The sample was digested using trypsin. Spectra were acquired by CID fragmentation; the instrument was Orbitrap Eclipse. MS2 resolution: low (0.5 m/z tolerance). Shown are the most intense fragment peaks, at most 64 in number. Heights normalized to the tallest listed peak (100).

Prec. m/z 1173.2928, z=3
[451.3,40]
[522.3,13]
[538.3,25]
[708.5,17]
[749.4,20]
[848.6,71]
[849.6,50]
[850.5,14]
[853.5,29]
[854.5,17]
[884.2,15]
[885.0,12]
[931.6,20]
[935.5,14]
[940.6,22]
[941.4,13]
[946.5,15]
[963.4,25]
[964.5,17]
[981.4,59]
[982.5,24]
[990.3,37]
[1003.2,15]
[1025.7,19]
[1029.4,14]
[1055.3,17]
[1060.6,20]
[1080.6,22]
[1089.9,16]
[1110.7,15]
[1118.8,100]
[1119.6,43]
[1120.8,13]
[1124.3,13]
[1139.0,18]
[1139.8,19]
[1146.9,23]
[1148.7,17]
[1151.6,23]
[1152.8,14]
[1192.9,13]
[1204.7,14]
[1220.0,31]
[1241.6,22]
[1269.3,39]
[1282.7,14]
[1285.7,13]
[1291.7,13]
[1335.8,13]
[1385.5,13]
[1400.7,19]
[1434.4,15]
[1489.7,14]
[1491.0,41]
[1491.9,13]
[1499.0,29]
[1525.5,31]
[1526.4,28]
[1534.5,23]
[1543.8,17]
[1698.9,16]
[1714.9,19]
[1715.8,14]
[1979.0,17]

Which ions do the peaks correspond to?
451.3 = y1, 522.3 = y2, 749.4 = b4, 848.6 = b5, 853.5 = y5, 854.5 = y5 13C, 931.6 = b15^2+, 935.5 = b6, 963.4 = y6-18, 981.4 = y6, 982.5 = y6 13C, 1080.6 = y7, 1118.8 = b18^2+, 1148.7 = y18-18^2+, 1151.6 = y8, 1152.8 = y8 13C, 1204.7 = b9, 1220.0 = b20^2+, 1269.3 = b21^2+, 1282.7 = y9, 1335.8 = y22^2+, 1385.5 = y23^2+, 1400.7 = b11, 1489.7 = b25-18^2+, 1499.0 = b25^2+, 1525.5 = b26-18^2+, 1534.5 = b26^2+, 1543.8 = y11, 1714.9 = b14, 1715.8 = b14 13C

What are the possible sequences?
[+304.2071]-LMTVVSGPDPVNTVFLNFMAVQDDTAK[+304.2071]
Probability: 0.99
Next best: nothing close

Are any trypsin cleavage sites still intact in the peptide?
It has none.